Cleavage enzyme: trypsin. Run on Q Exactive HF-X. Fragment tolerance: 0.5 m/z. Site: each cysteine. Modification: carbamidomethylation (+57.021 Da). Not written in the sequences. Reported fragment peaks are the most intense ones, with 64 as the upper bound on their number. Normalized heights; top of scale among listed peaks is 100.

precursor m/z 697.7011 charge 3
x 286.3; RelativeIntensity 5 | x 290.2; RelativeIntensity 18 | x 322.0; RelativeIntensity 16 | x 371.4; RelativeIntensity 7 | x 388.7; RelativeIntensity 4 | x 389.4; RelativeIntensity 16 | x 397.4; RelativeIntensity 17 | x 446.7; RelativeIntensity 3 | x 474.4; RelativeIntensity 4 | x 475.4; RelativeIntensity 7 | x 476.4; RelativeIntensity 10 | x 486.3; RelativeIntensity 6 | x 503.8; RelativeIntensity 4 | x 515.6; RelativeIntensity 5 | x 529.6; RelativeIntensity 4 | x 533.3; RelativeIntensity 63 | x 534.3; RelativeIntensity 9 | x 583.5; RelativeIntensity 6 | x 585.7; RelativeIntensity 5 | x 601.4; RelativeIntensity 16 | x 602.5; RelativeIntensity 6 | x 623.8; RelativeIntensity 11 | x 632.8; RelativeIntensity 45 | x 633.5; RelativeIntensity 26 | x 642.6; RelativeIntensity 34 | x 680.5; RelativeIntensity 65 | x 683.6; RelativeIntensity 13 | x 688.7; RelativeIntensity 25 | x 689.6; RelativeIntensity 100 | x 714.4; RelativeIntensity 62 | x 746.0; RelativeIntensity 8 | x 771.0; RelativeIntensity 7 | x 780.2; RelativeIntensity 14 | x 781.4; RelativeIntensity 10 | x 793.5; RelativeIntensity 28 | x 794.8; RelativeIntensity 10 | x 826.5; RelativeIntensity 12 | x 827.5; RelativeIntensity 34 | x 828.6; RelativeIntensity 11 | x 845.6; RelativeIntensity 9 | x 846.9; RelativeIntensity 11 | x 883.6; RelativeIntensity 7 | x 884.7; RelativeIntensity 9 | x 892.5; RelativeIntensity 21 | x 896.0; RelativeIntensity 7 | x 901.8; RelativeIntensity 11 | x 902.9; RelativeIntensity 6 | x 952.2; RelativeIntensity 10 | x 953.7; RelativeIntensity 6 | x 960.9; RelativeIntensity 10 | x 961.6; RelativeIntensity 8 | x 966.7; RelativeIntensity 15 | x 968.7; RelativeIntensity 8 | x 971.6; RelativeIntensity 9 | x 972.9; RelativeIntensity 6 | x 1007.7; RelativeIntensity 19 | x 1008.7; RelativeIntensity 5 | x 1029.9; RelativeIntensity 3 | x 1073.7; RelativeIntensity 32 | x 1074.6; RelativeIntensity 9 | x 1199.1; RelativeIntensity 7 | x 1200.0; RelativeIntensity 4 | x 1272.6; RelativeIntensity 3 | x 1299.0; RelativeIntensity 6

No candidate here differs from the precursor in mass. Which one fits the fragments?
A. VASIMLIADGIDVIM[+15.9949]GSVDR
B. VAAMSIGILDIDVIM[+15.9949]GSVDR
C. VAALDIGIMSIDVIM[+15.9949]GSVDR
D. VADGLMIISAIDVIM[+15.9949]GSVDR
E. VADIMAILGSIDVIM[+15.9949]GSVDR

The answer is E. b and y ions with a match: 16 for A, 15 for B, 17 for C, 16 for D and 25 for E.

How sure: 99%
Peaks accounted for:
689.6: y13²⁺
680.5: y6
533.3: y5
714.4: b7
632.8: y12²⁺
827.5: b8
793.5: y7
892.5: y8
1007.7: y9
290.2: y2
397.4: y7²⁺
601.4: b6
389.4: y3
780.2: b15²⁺
901.8: b18²⁺
828.6: b8 13C
846.9: y16²⁺
952.2: y18-H2O²⁺
960.9: y18²⁺
476.4: y4
534.3: y5 13C
884.7: b9
971.6: b10
746.0: y14²⁺
771.0: b15-H2O²⁺
602.5: b6 13C
486.3: b10²⁺
1299.0: b13
1008.7: y9 13C
286.3: b3
446.7: y8²⁺